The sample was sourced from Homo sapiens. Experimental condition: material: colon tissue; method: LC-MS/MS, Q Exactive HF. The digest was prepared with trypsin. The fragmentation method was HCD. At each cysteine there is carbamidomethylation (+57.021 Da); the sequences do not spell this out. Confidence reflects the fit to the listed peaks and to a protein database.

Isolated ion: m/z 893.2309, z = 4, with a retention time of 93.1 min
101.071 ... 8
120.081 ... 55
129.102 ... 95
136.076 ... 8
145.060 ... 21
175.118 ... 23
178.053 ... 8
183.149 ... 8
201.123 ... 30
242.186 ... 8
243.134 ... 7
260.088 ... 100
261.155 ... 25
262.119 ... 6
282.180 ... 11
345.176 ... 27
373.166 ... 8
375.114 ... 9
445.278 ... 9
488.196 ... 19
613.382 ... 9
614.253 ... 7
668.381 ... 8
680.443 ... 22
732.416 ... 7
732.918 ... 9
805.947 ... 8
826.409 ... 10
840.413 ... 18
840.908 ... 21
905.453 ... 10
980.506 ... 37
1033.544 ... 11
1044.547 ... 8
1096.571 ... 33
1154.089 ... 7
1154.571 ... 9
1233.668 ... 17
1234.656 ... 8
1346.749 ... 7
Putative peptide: KLSQERPGVLLNQFPCENLLTVKDCLASIAR (probable)
Monoisotopic mass: 3568.8858 Da; Precursor error: +2.4 ppm; Intensity explained: 28%; Bond coverage: 9 of 30; Protein: Tubulin--tyrosine ligase-like protein 12 (TTLL12, Q14166); Species: Homo sapiens
Ions assigned: 101.071 is immonium Q | 120.081 is immonium F | 175.118 is y1 | 242.186 is b2 | 668.381 is b12²⁺ | 732.416 is b13²⁺ | 732.918 is b13²⁺ 13C | 805.947 is b14²⁺ | 905.453 is y8 | 980.506 is y17²⁺ | 1033.544 is y9 | 1233.668 is y11 | 1346.749 is y12